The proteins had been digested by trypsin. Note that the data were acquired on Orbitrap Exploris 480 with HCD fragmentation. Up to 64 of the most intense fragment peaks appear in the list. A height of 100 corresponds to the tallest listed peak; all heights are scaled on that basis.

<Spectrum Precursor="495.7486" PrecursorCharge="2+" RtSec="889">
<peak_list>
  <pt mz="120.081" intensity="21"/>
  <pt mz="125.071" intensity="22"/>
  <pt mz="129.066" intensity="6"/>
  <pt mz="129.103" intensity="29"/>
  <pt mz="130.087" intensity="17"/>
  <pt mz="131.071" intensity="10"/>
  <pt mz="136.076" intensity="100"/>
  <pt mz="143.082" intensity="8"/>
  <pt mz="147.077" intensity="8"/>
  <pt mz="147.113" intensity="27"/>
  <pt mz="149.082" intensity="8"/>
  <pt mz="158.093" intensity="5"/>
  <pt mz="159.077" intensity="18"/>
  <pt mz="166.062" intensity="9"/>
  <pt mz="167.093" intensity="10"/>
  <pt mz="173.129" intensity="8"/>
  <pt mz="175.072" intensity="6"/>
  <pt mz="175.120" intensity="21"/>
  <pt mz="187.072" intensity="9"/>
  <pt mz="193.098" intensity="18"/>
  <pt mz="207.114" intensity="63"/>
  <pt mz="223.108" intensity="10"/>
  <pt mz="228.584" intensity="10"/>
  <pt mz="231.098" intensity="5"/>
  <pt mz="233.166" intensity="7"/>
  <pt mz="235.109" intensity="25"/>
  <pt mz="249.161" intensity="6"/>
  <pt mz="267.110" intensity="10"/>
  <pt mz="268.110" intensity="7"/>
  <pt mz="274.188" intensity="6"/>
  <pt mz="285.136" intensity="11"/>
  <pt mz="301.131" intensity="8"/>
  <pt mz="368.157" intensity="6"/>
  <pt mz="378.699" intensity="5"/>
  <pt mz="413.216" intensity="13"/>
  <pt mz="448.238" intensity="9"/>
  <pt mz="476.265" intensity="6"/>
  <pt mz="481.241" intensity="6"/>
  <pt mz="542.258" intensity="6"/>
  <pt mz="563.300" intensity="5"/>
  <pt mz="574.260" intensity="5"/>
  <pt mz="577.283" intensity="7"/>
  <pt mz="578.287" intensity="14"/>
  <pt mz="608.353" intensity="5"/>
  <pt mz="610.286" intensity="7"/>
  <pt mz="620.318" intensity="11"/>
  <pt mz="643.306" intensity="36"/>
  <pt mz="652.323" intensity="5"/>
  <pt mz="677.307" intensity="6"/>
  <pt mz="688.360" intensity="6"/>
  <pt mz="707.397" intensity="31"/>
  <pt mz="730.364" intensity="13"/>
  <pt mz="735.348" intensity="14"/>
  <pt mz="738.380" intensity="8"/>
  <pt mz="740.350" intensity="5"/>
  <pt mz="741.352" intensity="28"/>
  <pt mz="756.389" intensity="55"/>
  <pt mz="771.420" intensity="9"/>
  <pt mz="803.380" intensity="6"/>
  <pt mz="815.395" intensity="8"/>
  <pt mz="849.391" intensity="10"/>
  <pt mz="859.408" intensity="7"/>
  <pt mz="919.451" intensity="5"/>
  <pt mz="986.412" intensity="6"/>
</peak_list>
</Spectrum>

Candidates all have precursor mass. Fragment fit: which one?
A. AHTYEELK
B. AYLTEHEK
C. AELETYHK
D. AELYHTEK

B. How many b and y ions does each candidate match? 2 for A, 9 for B, 2 for C and 2 for D.

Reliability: very high, 99%
Interpreted peaks: y1-H2O (129.103), y1-NH3 (130.087), imm(Y) (136.076), y1 (147.113), a2 (207.114), internal TE (231.098), b2 (235.109), internal EH (267.110), internal TEH (368.157), y6^2+ (378.699), y3 (413.216), internal LTEH (481.241), y4 (542.258), b5 (578.287), y5 (643.306), y6-H2O (738.380), y6 (756.389), y7 (919.451)